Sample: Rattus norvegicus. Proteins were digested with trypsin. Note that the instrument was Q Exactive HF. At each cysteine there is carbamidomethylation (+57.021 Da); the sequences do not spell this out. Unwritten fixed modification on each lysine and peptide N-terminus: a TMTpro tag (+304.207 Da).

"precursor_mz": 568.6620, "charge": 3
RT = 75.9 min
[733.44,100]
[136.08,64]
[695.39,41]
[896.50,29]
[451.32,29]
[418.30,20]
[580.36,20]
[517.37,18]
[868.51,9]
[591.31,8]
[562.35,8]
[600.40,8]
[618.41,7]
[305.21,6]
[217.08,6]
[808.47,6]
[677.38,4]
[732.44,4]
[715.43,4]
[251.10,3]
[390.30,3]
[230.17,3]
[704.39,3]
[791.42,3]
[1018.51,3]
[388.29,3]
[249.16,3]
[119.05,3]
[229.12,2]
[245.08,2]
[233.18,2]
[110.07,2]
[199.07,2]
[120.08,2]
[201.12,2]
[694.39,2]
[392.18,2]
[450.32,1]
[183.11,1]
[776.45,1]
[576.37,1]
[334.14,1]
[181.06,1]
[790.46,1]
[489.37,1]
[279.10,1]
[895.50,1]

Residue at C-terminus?
It is lysine (K).

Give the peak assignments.
733.44 [b4] | 136.08 [imm Y] | 695.39 [y3] | 896.50 [b5] | 451.32 [y1] | 418.30 [b1] | 580.36 [y2] | 517.37 [b2] | 868.51 [a5] | 562.35 [y2-H2O] | 600.40 [b3-H2O] | 618.41 [b3] | 305.21 [intact tag] | 217.08 [int(TD)] | 808.47 [y4] | 677.38 [y3-H2O] | 715.43 [b4-H2O] | 251.10 [int(DY-CO)] | 390.30 [a1] | 229.12 [int(LD)] | 245.08 [int(DE)] | 199.07 [int(TD-H2O)] | 201.12 [int(VT)] | 392.18 [int(DYL)] | 183.11 [int(VT-H2O)] | 790.46 [y4-H2O] | 489.37 [a2] | 279.10 [int(DY)]

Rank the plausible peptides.
- LVTDYLDEK [99%]

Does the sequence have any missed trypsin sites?
None were missed.

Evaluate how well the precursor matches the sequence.
Theoretical m/z = 568.6619, thus error = +0.2 ppm.